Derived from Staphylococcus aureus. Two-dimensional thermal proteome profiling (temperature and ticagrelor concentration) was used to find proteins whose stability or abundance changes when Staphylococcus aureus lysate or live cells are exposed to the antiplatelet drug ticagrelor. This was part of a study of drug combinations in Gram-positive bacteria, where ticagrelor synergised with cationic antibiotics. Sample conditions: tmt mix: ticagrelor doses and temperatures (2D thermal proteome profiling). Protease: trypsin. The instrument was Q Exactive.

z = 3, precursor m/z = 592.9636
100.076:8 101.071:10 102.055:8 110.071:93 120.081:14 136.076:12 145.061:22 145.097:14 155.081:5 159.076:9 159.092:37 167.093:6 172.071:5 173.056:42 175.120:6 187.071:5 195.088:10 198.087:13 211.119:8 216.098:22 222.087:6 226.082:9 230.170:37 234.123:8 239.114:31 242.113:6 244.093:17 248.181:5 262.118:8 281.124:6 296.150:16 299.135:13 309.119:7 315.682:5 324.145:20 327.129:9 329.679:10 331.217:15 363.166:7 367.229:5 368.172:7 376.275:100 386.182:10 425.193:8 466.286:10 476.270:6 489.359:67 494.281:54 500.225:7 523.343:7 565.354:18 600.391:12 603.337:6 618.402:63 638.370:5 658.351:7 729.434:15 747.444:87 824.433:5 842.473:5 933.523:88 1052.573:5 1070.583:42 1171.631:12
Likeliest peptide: GDATNFTHWEELK[+229.1629] (99%)
Formula: C77[13C]4H118N19[15N]O25
Precursor error: +0.5 ppm
Backbone bonds with an ion: 9 of 12
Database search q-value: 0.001
Neutral mass: 1775.869 Da
Stretches of unproven order: G1-D2, T4-F6
Assigned peaks: 376.275 is y1, 110.071 is imm H, 933.523 is y5, 747.444 is y4, 489.359 is y2, 618.402 is y3, 1070.583 is y6, 173.056 is b2, 230.170 is cleaved tag, 159.092 is imm W, 239.114 is internal-TH, 145.061 is a2, 216.098 is a3, 324.145 is internal-HW, 244.093 is b3, 296.150 is internal-HW-CO, 729.434 is y4-H2O, 120.081 is imm F, 1171.631 is y7, 600.391 is y3-H2O, 386.182 is internal-FTH, 159.076 is internal-DA-CO, 327.129 is b4-H2O, 226.082 is b3-H2O, 234.123 is internal-NF-CO, 425.193 is internal-THW, 102.055 is imm E, 262.118 is internal-NF, 211.119 is internal-TH-CO, 363.166 is internal-TNF, 368.172 is internal-FTH-H2O, 500.225 is internal-NFTH, 187.071 is internal-DA, 1052.573 is y6-H2O